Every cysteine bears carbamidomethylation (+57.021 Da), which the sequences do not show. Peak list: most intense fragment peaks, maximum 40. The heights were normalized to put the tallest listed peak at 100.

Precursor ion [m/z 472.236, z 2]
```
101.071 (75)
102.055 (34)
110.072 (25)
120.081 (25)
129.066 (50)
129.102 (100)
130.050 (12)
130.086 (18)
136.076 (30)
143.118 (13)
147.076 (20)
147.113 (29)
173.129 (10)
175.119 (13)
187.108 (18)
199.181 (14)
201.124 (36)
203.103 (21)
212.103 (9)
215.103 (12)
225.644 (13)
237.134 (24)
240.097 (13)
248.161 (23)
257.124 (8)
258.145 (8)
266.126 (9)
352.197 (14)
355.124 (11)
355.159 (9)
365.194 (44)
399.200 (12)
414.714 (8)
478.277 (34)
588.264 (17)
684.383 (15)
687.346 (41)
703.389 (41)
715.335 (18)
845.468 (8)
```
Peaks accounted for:
147.113 y1
687.346 y6
129.066 b2
257.124 b3
129.102 y1-H2O
130.086 y1-NH3
399.200 y7-H2O++
240.097 b3-NH3
101.071 a2
355.159 int(PADA)
ID: GAQPADAWK
Confidence: 0.90
Mods: none | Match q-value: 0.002

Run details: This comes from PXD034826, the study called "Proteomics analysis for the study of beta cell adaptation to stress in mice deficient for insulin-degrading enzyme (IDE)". Sample from Mus musculus. Sample details: strain: NOD; material: pancreatic islets. Protease used: trypsin. Tandem mass spectra were obtained on timsTOF. Multiply charged fragments may be listed at their singly charged m/z, since the data were charge-deconvoluted.